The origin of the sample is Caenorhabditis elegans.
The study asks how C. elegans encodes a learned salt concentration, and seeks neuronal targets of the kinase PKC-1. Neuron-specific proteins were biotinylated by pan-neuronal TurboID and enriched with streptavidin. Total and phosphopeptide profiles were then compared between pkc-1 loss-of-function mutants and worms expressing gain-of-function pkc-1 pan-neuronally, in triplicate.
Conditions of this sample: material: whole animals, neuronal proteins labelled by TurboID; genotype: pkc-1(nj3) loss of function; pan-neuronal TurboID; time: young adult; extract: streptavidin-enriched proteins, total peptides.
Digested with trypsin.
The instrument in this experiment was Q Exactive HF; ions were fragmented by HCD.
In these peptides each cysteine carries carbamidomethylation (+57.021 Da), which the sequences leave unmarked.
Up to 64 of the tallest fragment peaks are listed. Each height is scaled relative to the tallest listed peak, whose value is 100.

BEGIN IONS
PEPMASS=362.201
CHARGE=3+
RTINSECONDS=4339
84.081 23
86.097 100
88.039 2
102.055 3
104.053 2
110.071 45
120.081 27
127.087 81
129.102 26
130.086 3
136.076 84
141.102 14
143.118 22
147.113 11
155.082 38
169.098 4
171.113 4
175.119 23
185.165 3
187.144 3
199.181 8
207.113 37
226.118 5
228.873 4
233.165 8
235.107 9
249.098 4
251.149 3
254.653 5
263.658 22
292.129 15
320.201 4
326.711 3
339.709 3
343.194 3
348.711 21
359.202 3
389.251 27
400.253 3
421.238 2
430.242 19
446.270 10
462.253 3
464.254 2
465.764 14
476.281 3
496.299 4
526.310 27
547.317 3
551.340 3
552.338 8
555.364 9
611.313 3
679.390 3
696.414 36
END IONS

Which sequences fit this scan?
GPAYGLHTIR
Reliability: 99%

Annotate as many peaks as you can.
{"imm. L/I": 86.10, "imm. H": 110.07, "a2": 127.09, "imm. Y": 136.08, "int(PA-28)": 141.10, "int(GL-28)": 143.12, "b2": 155.08, "int(PA)": 169.10, "int(GL)": 171.11, "y1": 175.12, "int(AY-28)": 207.11, "b3": 226.12, "int(AY)": 235.11, "int(LH)": 251.15, "y4-18(2+)": 254.65, "y4(2+)": 263.66, "int(AYG)": 292.13, "y5(2+)": 320.20, "y6-18(2+)": 339.71, "y9(3+)": 343.19, "y6(2+)": 348.71, "y3": 389.25, "y7-18(2+)": 421.24, "y7(2+)": 430.24, "y8(2+)": 465.76, "y4": 526.31, "y6-17": 679.39, "y6": 696.41}